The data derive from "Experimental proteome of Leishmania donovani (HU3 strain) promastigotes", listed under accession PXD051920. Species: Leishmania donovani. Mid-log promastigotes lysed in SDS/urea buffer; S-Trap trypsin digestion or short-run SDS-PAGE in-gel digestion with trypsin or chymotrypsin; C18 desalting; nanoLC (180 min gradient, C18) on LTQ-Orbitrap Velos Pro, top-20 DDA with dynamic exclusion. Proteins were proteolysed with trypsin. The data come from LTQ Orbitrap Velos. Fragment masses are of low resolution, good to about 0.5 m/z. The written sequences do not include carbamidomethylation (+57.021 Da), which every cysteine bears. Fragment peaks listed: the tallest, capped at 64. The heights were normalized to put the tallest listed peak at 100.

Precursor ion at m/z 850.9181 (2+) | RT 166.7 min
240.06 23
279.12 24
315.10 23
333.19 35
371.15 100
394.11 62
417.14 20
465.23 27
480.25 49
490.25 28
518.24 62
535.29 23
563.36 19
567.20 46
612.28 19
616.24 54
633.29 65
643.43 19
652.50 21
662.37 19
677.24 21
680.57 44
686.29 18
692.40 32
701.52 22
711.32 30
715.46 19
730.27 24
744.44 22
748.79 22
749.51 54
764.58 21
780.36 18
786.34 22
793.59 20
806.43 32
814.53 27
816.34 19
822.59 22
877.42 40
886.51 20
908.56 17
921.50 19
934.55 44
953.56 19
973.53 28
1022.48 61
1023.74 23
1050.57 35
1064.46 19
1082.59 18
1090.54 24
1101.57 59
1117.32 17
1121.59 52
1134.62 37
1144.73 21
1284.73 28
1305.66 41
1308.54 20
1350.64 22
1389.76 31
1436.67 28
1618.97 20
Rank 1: NCAAYVTQLISSMSR
Estimated probability: 0.99
Alternative assignments: none
Mods: only the fixed ones; Molecular formula: C70H117N21O24S2; Calculated mass: 1699.8022 Da; Error: +11.4 ppm; Explained intensity: 22%; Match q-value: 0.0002
Matched peaks: 1022.48 -> y9, 1121.59 -> y10, 480.25 -> y4, 567.20 -> y5, 1134.62 -> b10, 1284.73 -> y11, 417.14 -> b4, 793.59 -> y7, 1308.54 -> b12, 921.50 -> y8, 662.37 -> y6-H2O or b6-NH3, 563.36 -> b5-NH3, 780.36 -> b7, 908.56 -> b8